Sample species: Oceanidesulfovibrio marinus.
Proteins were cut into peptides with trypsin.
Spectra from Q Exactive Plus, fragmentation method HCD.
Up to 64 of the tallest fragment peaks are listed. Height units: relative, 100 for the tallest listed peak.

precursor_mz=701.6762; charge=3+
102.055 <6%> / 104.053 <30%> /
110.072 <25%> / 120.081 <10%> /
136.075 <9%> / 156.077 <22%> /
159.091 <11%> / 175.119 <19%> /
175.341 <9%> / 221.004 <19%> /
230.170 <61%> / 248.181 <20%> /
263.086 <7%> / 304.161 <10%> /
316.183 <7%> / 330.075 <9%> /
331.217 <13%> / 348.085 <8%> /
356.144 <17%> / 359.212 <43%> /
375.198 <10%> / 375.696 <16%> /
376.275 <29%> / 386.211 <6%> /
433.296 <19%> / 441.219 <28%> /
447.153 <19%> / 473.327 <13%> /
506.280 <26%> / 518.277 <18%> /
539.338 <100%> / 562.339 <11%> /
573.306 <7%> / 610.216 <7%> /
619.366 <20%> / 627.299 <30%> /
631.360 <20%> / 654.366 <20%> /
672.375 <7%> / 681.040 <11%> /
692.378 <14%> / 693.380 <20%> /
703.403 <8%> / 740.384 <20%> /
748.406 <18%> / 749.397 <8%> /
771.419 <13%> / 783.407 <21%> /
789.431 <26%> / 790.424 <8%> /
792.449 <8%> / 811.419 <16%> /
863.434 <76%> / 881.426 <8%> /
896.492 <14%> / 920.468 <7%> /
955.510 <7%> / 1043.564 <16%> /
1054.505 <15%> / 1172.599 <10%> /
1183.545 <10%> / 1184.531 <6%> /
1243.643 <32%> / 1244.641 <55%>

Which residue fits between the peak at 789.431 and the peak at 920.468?
With a residue mass of 131.040, methionine (M) matches the gap of 131.037.

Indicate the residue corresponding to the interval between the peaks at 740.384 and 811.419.
Taking the difference yields 71.035, in agreement with alanine (A), residue mass 71.037.

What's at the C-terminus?
Arginine, symbol R.

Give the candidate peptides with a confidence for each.
  [+229.1629]-SNSLASMEDQALWHER	0.99

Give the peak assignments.
y1 at 175.119, y2 at 304.161, y3 at 441.219, y4 at 627.299, y5 at 740.384, y6 at 811.419, y8 at 1054.505, y9 at 1183.545, b3 at 518.277, b4 at 631.360, b6 at 789.431, b7 at 920.468, b6-H2O at 771.419, E immonium at 102.055, M immonium at 104.053, H immonium at 110.072, W immonium at 159.091, tag ion at 230.170
Likely interfering peptide: [+229.1629]-EFIEDYK[+229.1629], charge 2, m/z 701.39; its peaks: y1 at 376.275, b2 at 506.280, y2 at 539.338, b3 at 619.366, y3 at 654.366, b4 at 748.406, y4 at 783.407, b5 at 863.434, y5 at 896.492, y6 at 1043.564